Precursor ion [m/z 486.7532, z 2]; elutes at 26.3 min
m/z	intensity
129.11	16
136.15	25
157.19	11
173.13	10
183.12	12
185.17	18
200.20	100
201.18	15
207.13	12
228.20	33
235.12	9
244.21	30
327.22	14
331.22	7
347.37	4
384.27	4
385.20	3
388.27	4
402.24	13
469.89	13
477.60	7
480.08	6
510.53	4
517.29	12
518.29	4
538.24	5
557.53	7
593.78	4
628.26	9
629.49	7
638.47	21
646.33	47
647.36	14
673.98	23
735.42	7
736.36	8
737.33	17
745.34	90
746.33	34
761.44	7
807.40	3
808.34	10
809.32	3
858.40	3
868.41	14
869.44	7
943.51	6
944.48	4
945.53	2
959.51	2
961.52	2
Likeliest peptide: NLVEDASPK
How sure: 99%
Elemental formula: C41H69N11O16 | Calculated mass: 971.4924 Da | Error: -0.5 ppm | Explained intensity: 59% | Cleavages seen: 7 of 8 | Taxon: Mus musculus | Order not fixed by the main ion series: P8-K9
Peak annotations: 200.20 = a(2); 745.34 = y(7); 646.33 = y(6); 746.33 = y(7) isotope; 228.20 = b(2); 244.21 = y(2); 129.11 = y(1)-H2O; 327.22 = b(3); 647.36 = y(6) isotope; 402.24 = y(4); 517.29 = y(5); 808.34 = b(8)-H2O; 628.26 = y(6)-H2O; 331.22 = y(3); 384.27 = y(4)-H2O; 518.29 = y(5) isotope; 858.40 = y(8)

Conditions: Biological source: Mus musculus. Conditions of this sample: strain: Swiss; material: brain synaptic membrane fraction; time: postnatal day 15. Protein digestion was performed with trypsin. How were the spectra acquired? On Orbitrap Fusion, using HCD. Fragments were measured at unit resolution, so match them within 0.5 m/z.